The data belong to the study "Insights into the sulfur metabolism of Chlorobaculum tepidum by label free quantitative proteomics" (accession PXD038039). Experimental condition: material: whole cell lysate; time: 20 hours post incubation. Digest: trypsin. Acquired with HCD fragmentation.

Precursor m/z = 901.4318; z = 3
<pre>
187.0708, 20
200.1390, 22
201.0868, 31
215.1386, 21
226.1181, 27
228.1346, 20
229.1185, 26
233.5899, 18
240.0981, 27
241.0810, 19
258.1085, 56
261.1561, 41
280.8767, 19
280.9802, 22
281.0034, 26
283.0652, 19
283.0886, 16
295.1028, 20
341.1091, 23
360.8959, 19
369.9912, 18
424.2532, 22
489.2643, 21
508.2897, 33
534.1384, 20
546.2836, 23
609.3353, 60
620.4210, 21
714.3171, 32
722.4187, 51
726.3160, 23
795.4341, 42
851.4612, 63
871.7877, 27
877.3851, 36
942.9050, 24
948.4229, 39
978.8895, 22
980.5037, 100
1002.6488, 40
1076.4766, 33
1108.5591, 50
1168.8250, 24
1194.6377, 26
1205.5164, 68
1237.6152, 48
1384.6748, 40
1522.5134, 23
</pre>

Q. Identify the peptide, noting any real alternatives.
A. LGNEHYYAQELFEQEELTGYLR 99%

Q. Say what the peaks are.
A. internal-LT 215.1386 | internal-QE-H2O 240.0981 | internal-QE 258.1085 | y4 508.2897 | y5 609.3353 | b6 714.3171 | y6 722.4187 | y7 851.4612 | b7 877.3851 | b8 948.4229 | y8 980.5037 | b9 1076.4766 | y9 1108.5591 | b10 1205.5164 | y10 1237.6152 | y11 1384.6748

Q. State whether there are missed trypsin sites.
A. None.

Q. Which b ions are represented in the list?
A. b6, b7, b8, b9 and b10.

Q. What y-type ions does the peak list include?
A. y4, y5, y6, y7, y8, y9, y10 and y11.

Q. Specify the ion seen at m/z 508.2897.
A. The peak at m/z 508.2897 belongs to y4, i.e. the last 4 residues (GYLR), charge 1+.